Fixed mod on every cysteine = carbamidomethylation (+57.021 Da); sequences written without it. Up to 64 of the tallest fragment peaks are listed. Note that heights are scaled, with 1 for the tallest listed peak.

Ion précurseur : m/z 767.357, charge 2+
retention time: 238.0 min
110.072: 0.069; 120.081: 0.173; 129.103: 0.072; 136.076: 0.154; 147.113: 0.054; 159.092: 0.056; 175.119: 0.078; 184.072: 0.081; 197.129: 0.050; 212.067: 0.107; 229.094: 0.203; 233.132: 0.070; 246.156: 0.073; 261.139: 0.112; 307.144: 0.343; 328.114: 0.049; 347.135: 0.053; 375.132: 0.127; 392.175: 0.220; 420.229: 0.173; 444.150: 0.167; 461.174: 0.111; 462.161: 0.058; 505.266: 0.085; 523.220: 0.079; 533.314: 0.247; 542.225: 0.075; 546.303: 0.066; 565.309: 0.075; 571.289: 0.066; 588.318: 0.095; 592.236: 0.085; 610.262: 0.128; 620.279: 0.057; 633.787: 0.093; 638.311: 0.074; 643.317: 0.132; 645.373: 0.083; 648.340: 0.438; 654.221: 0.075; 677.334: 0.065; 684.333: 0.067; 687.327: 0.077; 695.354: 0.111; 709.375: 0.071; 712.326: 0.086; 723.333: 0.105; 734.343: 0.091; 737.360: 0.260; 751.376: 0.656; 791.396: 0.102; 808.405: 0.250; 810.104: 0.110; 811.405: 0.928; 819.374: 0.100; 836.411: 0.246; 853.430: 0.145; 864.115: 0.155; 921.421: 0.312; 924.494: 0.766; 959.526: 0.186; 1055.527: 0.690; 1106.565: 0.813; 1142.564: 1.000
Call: NNYSMLYDLLCK
Match confidence: very strong
Mods: only the fixed ones
Elemental formula: C67H104N16O21S2
Matched intensity: 45%
Protein's organism: Toxoplasma gondii
Neutral mass: 1532.699 Da
Peaks accounted for: y1 at 147.11 | y2 at 307.14 | y3 at 420.23 | y4 at 533.31 | y5 at 648.34 | y6 at 811.41 | y7 at 924.49 | y8 at 1055.53 | y9 at 1142.56 | b2 at 229.09 | y1-H2O at 129.10 | b2-NH3 at 212.07 | b3-NH3 at 375.13 | b4-NH3 at 462.16 | int. LYDL at 505.27 | imm. Y at 136.08

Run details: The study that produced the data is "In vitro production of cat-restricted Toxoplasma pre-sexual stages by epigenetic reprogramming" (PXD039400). The study covers Homo sapiens and Toxoplasma gondii RH. Recorded for this sample: strain: RH AP2XII-1 mAID / AP2XI-2 mAID; material: infected human foreskin fibroblast cells; genotype: AP2XII-1 and AP2XI-2 conditional double knockdown (auxin-inducible degron); treatment: indole-3-acetic acid (AP2 depletion); time: 48 h; medium: DMEM with 10% fetal bovine serum. Protein digestion was performed with trypsin. Mass spectrometer used: Q Exactive HF.